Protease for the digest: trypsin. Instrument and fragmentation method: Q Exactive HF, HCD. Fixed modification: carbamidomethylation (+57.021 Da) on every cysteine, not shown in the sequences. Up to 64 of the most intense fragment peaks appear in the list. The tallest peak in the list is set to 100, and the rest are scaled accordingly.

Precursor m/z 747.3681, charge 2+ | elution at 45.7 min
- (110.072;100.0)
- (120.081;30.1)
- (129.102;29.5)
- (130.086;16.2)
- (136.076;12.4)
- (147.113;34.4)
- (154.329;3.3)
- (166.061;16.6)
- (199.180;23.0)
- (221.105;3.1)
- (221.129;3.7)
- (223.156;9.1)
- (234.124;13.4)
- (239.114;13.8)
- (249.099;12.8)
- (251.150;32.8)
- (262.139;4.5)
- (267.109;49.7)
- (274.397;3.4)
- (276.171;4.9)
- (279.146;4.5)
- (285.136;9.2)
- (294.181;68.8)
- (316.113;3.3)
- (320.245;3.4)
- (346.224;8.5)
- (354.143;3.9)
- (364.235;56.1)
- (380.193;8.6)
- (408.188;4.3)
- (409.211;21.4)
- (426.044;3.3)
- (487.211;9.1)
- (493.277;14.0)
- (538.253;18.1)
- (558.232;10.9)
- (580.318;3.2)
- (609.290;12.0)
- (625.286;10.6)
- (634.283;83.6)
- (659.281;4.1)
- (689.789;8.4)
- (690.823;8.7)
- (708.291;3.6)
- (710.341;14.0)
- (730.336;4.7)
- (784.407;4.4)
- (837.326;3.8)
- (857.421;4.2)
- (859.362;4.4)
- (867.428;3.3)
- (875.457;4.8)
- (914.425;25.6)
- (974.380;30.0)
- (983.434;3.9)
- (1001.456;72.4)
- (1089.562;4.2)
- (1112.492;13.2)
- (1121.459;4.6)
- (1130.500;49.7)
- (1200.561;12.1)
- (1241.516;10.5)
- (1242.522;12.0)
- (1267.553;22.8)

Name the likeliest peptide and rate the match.
IIHESGFTAEDFK (confident)

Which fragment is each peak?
{"H immonium": 110.072, "F immonium": 120.081, "y1-18": 129.102, "y1-17": 130.086, "y1": 147.113, "a2": 199.180, "internal IH-28": 223.156, "internal HE-28": 239.114, "internal HE-18": 249.099, "internal IH": 251.150, "internal HE": 267.109, "y2-18": 276.171, "y2": 294.181, "internal AED": 316.113, "b3-18": 346.224, "internal HES": 354.143, "b3": 364.235, "internal IHE": 380.193, "y3": 409.211, "b4": 493.277, "y4": 538.253, "b5": 580.318, "y5": 609.290, "y11-18^2": 625.286, "y11^2": 634.283, "y12^2": 690.823, "y6": 710.341, "b7": 784.407, "y7": 857.421, "b8-18": 867.428, "y8": 914.425, "y9-18": 983.434, "y9": 1001.456, "y10-18": 1112.492, "y10": 1130.500, "b11": 1200.561, "y11": 1267.553}

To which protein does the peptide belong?
G protein alpha o subunit (Galphao, P16378), residues 55 to 67.

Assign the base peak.
m/z 110.072 is assigned as H immonium, that is, the immonium ion of histidine.

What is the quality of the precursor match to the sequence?
Expected m/z 747.3672; deviation +1.2 ppm.

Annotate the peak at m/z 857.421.
The ion y7 gives the peak at m/z 857.421; it corresponds to the last 7 residues (FTAEDFK), charge 1+.